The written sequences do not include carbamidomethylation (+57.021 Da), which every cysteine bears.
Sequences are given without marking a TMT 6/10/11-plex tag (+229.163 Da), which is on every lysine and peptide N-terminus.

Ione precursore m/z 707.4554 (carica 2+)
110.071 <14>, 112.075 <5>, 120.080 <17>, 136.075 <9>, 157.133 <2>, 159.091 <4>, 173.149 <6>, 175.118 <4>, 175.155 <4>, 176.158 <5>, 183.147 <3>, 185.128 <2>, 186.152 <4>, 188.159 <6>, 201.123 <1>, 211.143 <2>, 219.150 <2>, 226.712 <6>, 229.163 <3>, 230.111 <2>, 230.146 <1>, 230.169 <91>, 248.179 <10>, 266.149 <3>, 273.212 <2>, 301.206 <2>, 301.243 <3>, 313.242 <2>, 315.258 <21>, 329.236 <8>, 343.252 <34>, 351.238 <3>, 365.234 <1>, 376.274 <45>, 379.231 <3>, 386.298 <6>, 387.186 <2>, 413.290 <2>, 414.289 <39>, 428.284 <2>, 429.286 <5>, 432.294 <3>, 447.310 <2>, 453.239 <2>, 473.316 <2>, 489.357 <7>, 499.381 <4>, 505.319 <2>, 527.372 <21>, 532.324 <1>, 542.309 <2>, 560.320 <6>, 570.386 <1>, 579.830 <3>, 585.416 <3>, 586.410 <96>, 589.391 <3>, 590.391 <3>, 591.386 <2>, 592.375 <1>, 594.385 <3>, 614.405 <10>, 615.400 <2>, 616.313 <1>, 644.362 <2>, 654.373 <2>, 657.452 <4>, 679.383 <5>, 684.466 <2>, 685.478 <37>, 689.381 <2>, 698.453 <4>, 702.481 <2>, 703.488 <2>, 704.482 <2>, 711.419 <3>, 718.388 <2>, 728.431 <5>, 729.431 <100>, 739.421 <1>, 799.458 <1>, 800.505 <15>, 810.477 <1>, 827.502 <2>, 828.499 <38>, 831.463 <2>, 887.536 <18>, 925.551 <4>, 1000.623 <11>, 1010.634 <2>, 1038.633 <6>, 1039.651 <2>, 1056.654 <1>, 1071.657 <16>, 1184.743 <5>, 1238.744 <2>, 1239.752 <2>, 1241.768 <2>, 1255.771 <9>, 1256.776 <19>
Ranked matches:
1) LALSDVPLK (secure, 99%)
Modifications: only the fixed ones
Chemical formula: C60[13C]8H118N12[15N]2O17
Mass error: -3.3 ppm
Share of listed intensity explained: 72%
Neutral mass: 1412.896 Da
Residues whose order the peaks leave open: none
Fragment annotation:
* 157.133 = internal AL-CO
* 183.147 = internal PL-CO
* 185.128 = internal AL
* 201.123 = internal LS
* 211.143 = internal PL
* 230.169 = whole tag
* 315.258 = a1
* 343.252 = b1
* 376.274 = y1
* 386.298 = a2
* 387.186 = internal ALSD
* 414.289 = b2
* 489.357 = y2
* 499.381 = a3
* 527.372 = b3
* 586.410 = y3
* 614.405 = b4
* 615.400 = b4 13C
* 685.478 = y4
* 698.453 = p-H2O++
* 711.419 = b5-H2O
* 729.431 = b5
* 800.505 = y5
* 828.499 = b6
* 887.536 = y6
* 925.551 = b7
* 1000.623 = y7
* 1010.634 = a8
* 1038.633 = b8
* 1039.651 = b8 13C
* 1071.657 = y8

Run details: The sample was obtained from Arabidopsis thaliana. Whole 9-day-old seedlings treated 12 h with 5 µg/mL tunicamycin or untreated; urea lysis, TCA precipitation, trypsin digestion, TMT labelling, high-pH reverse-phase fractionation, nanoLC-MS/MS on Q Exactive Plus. The sample: material: whole seedlings. Proteolytic enzyme: trypsin. The peptide ions were fragmented by HCD.